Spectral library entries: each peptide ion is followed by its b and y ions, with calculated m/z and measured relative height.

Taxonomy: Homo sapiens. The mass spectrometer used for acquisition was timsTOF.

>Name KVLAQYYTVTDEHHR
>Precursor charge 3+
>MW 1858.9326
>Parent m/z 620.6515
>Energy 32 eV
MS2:
312.178 <163> [y2]
412.292 <427> [b4]
449.237 <522> [y3]
540.350 <146> [b5]
578.279 <365> [y4]
660.802 <578> [y10^2]
693.306 <443> [y5]
703.414 <415> [b6]
706.359 <483> [b12^2]
724.831 <640> [y11^2]
760.350 <645> [y12^2]
774.888 <623> [b13^2]
794.354 <836> [y6]
816.892 <544> [y13^2]
866.426 <763> [y14^2]
866.477 <999> [b7]
893.422 <292> [y7]
967.525 <404> [b8]
994.470 <410> [y8]
1157.533 <348> [y9]
END

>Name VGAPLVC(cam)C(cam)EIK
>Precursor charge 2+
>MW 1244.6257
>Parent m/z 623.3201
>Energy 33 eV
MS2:
228.134 <297> [b3]
325.187 <331> [b4]
438.271 <646> [b5]
537.340 <340> [b6]
549.270 <659> [y4]
709.301 <431> [y5]
808.369 <969> [y6]
921.453 <999> [y7]
986.443 <327> [b9]
1018.506 <839> [y8]
1089.543 <306> [y9]
1099.527 <319> [b10]
1146.565 <926> [y10]
END

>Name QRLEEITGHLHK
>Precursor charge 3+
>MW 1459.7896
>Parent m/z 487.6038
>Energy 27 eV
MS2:
284.172 <442> [y2]
328.672 <128> [b5^2]
346.696 <557> [y6^2]
397.256 <247> [y3]
464.248 <576> [b8^2]
527.294 <999> [b4]
532.778 <671> [b9^2]
534.315 <276> [y4]
588.822 <266> [y10^2]
591.336 <304> [y5]
656.336 <376> [b5]
657.849 <595> [b11^2]
666.873 <866> [y11^2]
692.384 <461> [y6]
769.420 <271> [b6]
805.468 <466> [y7]
870.468 <404> [b7]
927.489 <128> [b8]
1177.632 <380> [b10]
END

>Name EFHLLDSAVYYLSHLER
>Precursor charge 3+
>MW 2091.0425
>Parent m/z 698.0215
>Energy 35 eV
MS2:
321.172 <518> [y5^2]
414.177 <389> [b3]
417.246 <253> [y3]
459.246 <999> [y7^2]
506.759 <232> [b9^2]
527.261 <278> [b4]
540.777 <303> [y8^2]
554.305 <346> [y4]
640.345 <375> [b5]
641.337 <371> [y5]
669.346 <268> [y11^2]
669.822 <86> [b11^2]
726.859 <353> [y12^2]
754.421 <831> [y6]
755.372 <132> [b6]
783.402 <264> [y13^2]
839.944 <439> [y14^2]
894.951 <185> [b15^2]
908.473 <350> [y15^2]
913.441 <203> [b8]
917.484 <328> [y7]
1012.510 <303> [b9]
1080.547 <303> [y8]
1175.573 <214> [b10]
1179.616 <275> [y9]
1337.685 <146> [y11]
END

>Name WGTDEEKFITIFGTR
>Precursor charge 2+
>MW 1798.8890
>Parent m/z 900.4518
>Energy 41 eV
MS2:
244.108 <266> [b2]
276.167 <344> [y2]
333.188 <289> [y3]
345.156 <333> [b3]
460.183 <126> [b4]
480.257 <307> [y4]
589.225 <403> [b5]
593.341 <414> [y5]
694.388 <999> [y6]
718.268 <292> [b6]
807.472 <189> [y7]
846.363 <625> [b7]
954.541 <481> [y8]
993.431 <218> [b8]
1082.636 <326> [y9]
1106.515 <451> [b9]
1207.563 <263> [b10]
1211.678 <348> [y10]
1320.647 <144> [b11]
1340.721 <237> [y11]
1455.748 <170> [y12]
1467.715 <144> [b12]
1613.817 <200> [y14]
END

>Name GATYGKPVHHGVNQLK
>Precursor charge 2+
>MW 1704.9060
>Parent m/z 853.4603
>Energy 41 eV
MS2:
393.177 <511> [b4]
450.198 <563> [b5]
502.298 <447> [y4]
578.293 <447> [b6]
658.388 <256> [y6]
675.346 <267> [b7]
774.414 <598> [b8]
795.447 <378> [y7]
911.473 <999> [b9]
932.506 <314> [y8]
1031.574 <302> [y9]
1048.532 <302> [b10]
1105.554 <285> [b11]
1128.627 <331> [y10]
1204.622 <192> [b12]
1256.722 <523> [y11]
1313.744 <424> [y12]
END

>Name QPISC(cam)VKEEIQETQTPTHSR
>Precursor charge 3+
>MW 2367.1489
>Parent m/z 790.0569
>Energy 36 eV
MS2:
399.210 <224> [y3]
528.757 <539> [y9^2]
586.265 <999> [b5]
597.310 <357> [y5]
649.328 <672> [y11^2]
698.358 <418> [y6]
771.877 <418> [b13^2]
826.417 <424> [y7]
886.430 <654> [b15^2]
927.464 <448> [y8]
1056.507 <630> [y9]
END

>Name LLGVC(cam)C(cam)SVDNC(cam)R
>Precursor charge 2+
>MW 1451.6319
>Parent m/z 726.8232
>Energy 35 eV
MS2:
227.175 <554> [b2]
284.197 <264> [b3]
335.150 <619> [y2]
383.265 <728> [b4]
449.193 <728> [y3]
543.296 <354> [b5]
564.219 <496> [y4]
663.288 <619> [y5]
703.327 <251> [b6]
750.320 <999> [y6]
790.359 <342> [b7]
889.427 <200> [b8]
910.351 <361> [y7]
1004.454 <432> [b9]
1070.381 <702> [y8]
1169.450 <400> [y9]
1226.471 <406> [y10]
END

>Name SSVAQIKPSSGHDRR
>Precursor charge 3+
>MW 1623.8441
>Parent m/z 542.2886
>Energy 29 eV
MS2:
331.220 <383> [y2]
345.177 <276> [b4]
446.247 <675> [y3]
456.226 <664> [y8^2]
473.235 <218> [b5]
520.273 <600> [y9^2]
576.815 <999> [y10^2]
586.320 <478> [b6]
640.845 <569> [y11^2]
676.363 <834> [y12^2]
725.897 <797> [y13^2]
911.444 <197> [y8]
END

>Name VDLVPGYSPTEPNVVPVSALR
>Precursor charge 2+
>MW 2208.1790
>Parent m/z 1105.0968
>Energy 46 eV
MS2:
328.187 <388> [b3]
359.240 <500> [y3]
427.255 <775> [b4]
581.329 <474> [b6]
642.393 <844> [y6]
741.462 <517> [y7]
744.393 <999> [b7]
831.425 <422> [b8]
1051.626 <706> [y10]
1158.568 <500> [b11]
1180.668 <336> [y11]
1281.716 <396> [y12]
1378.769 <448> [y13]
1465.801 <362> [y14]
1567.800 <370> [b15]
END